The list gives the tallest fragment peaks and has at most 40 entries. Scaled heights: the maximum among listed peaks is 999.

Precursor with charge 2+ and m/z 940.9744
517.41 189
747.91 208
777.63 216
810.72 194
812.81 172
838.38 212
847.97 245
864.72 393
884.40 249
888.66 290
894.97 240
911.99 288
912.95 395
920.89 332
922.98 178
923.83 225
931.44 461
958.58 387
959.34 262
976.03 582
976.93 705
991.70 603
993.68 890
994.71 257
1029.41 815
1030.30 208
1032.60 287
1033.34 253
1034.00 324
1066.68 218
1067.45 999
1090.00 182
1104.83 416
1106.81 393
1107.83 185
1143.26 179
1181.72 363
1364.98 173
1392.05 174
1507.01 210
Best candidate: NFLDGDLIESFLDLNR
Assignment confidence: 99%
Mods: none
Chemical formula: C84H129N21O28
Monoisotopic mass: 1879.9316 Da
Error: +1.4 ppm
Explained intensity: 31%
Neutral mass: 1879.934 Da
Residues the ladder does not order: G5-L7, F11-L12, D13-R16
What each peak is:
517.41 189 y4
747.91 208 unassigned
777.63 216 y6
810.72 194 y14 2+
812.81 172 unassigned
838.38 212 unassigned
847.97 245 unassigned
864.72 393 y7
884.40 249 y15 2+
888.66 290 b8
894.97 240 unassigned
911.99 288 unassigned
912.95 395 unassigned
920.89 332 unassigned
922.98 178 unassigned
923.83 225 unassigned
931.44 461 unassigned
958.58 387 unassigned
959.34 262 unassigned
976.03 582 unassigned
976.93 705 unassigned
991.70 603 unassigned
993.68 890 y8
994.71 257 y8 isotope
1029.41 815 unassigned
1030.30 208 unassigned
1032.60 287 unassigned
1033.34 253 unassigned
1034.00 324 unassigned
1066.68 218 unassigned
1067.45 999 unassigned
1090.00 182 unassigned
1104.83 416 b10
1106.81 393 y9
1107.83 185 y9 isotope
1143.26 179 unassigned
1181.72 363 unassigned
1364.98 173 b12
1392.05 174 y12
1507.01 210 y13

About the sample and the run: The sample derives from Selaginella moellendorffii. Proteins were cut into peptides with trypsin. Spectrometer: Orbitrap Fusion Lumos. Expect fragment mass errors of up to 0.5 m/z.